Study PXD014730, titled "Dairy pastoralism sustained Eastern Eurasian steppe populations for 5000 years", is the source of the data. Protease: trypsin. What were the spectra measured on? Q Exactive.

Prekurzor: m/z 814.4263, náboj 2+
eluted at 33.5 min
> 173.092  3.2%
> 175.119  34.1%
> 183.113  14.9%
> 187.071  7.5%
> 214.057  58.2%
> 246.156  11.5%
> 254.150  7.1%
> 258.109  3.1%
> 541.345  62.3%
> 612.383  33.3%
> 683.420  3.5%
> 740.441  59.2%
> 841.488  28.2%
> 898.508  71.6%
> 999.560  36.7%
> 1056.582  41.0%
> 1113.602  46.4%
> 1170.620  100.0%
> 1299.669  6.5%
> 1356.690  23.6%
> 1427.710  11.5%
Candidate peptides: {"VTAGEGGGTGTGAAPVVAR": 0.99}
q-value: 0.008; Peptide ends: one end was not made by the enzyme; Order taken from the database: V1-T2, P15-V17
Fragment annotation:
* 175.12 = y1
* 246.16 = y2
* 541.35 = y5
* 612.38 = y6
* 683.42 = y7
* 740.44 = y8
* 841.49 = y9
* 898.51 = y10
* 999.56 = y11
* 1056.58 = y12
* 1113.60 = y13
* 1170.62 = y14
* 1299.67 = y15
* 1356.69 = y16
* 1427.71 = y17
* 183.11 = b2-18
* 254.15 = b3-18
* 173.09 = int TA
* 187.07 = int GE
* 258.11 = int AGE